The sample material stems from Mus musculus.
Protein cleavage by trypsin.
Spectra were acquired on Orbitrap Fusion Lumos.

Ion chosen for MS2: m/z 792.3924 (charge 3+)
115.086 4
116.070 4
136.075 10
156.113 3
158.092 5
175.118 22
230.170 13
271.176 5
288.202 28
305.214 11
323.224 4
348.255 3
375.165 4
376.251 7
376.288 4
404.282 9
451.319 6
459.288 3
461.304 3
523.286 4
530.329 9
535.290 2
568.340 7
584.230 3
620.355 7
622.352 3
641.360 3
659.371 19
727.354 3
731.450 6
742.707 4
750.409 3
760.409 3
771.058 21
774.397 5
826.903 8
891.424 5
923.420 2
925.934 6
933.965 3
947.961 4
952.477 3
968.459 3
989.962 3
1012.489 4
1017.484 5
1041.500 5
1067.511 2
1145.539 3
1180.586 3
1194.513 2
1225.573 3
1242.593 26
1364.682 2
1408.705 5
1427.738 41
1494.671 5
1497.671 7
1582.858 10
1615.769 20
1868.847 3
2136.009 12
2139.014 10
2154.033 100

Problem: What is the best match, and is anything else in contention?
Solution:
1. (tmtpro)-AM(ox)YQYRPQNEDELELR | 99%

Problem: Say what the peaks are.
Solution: 175.12 [y1]; 288.20 [y2]; 530.33 [y4]; 659.37 [y5]; 774.40 [y6]; 1017.48 [y8]; 1145.54 [y9]; 1242.59 [y10]; 376.25 [b1]; 523.29 [b2]; 923.42 [b12^2+]; 158.09 [y1-17]; 271.18 [y2-17]; 641.36 [y5-18]; 1225.57 [y10-17]; 459.29 [b2-64]; 622.35 [b3-64]; 750.41 [b4-64]; 348.26 [a1]; 771.06 [p-64^3+]; 584.23 [PQNED internal]; 136.08 [imm(Y)]; 305.21 [intact tag]

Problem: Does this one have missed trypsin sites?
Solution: It has none.

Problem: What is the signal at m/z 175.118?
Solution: Ion y1 is the peak at m/z 175.118: the last residue (R), charge 1+.

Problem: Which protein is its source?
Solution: Vinexin (Sorbs3, Q9R1Z8), residues 681 to 696.

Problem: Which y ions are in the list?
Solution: y1, y2, y4, y5, y6, y8, y9 and y10.